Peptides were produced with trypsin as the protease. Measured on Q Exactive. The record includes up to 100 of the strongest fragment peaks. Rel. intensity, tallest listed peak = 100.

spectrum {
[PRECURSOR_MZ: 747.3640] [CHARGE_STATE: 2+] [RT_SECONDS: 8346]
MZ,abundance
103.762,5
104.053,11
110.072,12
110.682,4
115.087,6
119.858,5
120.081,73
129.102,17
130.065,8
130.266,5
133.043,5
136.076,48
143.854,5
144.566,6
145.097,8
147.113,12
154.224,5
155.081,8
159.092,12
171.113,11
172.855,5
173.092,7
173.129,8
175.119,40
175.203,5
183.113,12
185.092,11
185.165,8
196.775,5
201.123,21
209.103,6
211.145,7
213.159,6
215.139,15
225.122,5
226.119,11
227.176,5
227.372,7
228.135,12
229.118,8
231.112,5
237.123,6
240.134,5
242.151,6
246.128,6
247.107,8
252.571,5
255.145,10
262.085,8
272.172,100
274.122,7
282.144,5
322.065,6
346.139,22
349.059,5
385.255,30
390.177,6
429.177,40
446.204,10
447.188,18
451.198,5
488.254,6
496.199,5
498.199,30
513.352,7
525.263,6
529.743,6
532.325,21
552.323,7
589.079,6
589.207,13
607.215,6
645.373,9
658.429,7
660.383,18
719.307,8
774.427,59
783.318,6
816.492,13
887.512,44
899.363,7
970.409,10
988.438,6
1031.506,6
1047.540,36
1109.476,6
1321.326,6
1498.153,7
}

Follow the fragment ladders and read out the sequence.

The precursor ion (m/z 747.3640, charge 2+) has a neutral mass of 1492.713 Da.

With water plus a proton (19.018) as the starting point, the y ladder from the C-terminus reads:
y1 175.119: +156.101 = R
y2 272.172: +97.053 = P
y3 385.255: +113.083 = L/I
y4 532.325: +147.070 = F
y5 660.383: +128.058 = Q
y6 774.427: +114.044 = N
y7 887.512: +113.085 = L/I
y8 1047.540: +160.028 = C(+57.02)
MH+ - last y ion: 446.18 = a gap that this step does not resolve

For the b series, read from the N-terminus and start from a proton (1.007):
b? 346.139: +345.132 = a gap that this step does not resolve
b? 447.188: +101.049 = T
b? 607.215: +160.027 = C(+57.02)
b? 1109.476: +502.261 = a gap that this step does not resolve
Step from the last b ion to MH+ less water: 366.23 = a gap that this step does not resolve

These singly charged ions give only part of the sequence: (345.132 Da)TC[Carbamidomethyl]LNQFLPR. Leu and Ile weigh the same, so both are written L.

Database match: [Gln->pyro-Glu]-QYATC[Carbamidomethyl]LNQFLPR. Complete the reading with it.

[Gln->pyro-Glu]-QYA accounts for the 345.132 gap (calc. 345.132).
Total: 1492.713 Da calculated, 1492.713 Da from the precursor.

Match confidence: 99%
Explained peaks: 120.081 F immonium; 133.043 C(cam) immonium; 136.076 Y immonium; 145.097 internal-AT-CO; 155.081 internal-AT-H2O; 173.092 internal-AT; 175.119 y1; 211.145 internal-LP; 228.135 internal-LN; 246.128 internal-C[Carbamidomethyl]L-CO; 247.107 a2; 255.145 y2-NH3; 262.085 internal-TC[Carbamidomethyl]; 272.172 y2; 274.122 internal-C[Carbamidomethyl]L; 346.139 b3; 385.255 y3; 390.177 internal-NQF; 429.177 b4-H2O; 446.204 internal-ATC[Carbamidomethyl]L; 447.188 b4; 532.325 y4; 589.207 b5-H2O; 607.215 b5; 660.383 y5; 774.427 y6; 887.512 y7; 1047.540 y8; 1109.476 b9